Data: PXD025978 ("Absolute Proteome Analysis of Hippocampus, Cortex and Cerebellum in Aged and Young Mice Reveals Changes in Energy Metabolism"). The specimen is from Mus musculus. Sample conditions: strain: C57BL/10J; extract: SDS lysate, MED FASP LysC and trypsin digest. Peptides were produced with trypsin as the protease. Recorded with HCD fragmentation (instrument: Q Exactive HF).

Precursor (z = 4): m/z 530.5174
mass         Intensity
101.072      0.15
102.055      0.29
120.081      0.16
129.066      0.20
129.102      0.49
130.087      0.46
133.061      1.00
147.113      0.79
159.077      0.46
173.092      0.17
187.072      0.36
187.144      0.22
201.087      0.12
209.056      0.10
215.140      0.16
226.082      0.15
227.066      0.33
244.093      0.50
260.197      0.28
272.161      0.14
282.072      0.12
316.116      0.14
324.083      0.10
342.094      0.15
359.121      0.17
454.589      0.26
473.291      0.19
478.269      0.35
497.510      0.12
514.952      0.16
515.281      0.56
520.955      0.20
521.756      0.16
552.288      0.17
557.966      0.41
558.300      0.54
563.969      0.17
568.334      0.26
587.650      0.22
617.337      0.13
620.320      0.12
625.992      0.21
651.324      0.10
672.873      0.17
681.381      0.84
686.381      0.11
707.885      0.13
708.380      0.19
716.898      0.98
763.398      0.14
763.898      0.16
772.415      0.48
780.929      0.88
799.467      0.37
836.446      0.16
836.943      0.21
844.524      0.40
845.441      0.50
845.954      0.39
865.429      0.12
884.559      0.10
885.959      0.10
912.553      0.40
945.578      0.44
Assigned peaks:
| m/z | ion |
|---|---|
| 147.113 | y1 |
| 260.197 | y2 |
| 187.144 | y3++ |
| 568.334 | y9++ |
| 681.381 | y11++ |
| 454.589 | y11+++ |
| 716.898 | y12++ |
| 478.269 | y12+++ |
| 780.929 | y13++ |
| 520.955 | y13+++ |
| 563.969 | y14+++ |
| 587.650 | y15+++ |
| 625.992 | y16+++ |
| 244.093 | b2 |
| 359.121 | b3 |
| 129.102 | y1-H2O |
| 130.087 | y1-NH3 |
| 799.467 | y7-NH3 |
| 672.873 | y11-NH3++ |
| 708.380 | y12-NH3++ |
| 772.415 | y13-NH3++ |
| 836.446 | y14-H2O++ |
| 836.943 | y14-NH3++ |
| 226.082 | b2-H2O |
| 227.066 | b2-NH3 |
| 342.094 | b3-NH3 |
| 159.077 | DA-CO internal |
| 173.092 | AE-CO internal |
| 187.072 | DA internal |
| 201.087 | AE internal |
| 316.116 | DAE internal |
| 101.072 | immonium Q |
| 102.055 | immonium E |
Putative peptide: DQDAEQAPEYRGRTELLK
Confidence in the match: 99%
Other possibilities: nothing close
Modifications: none
Chemical formula: C89H143N27O33
Intensity explained: 59%
Bonds covered: 10 of 17
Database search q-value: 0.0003
Precursor neutral mass: 2118.040 Da
Order not fixed by the main ion series: D1-Q2, P8-E9, Y10-E15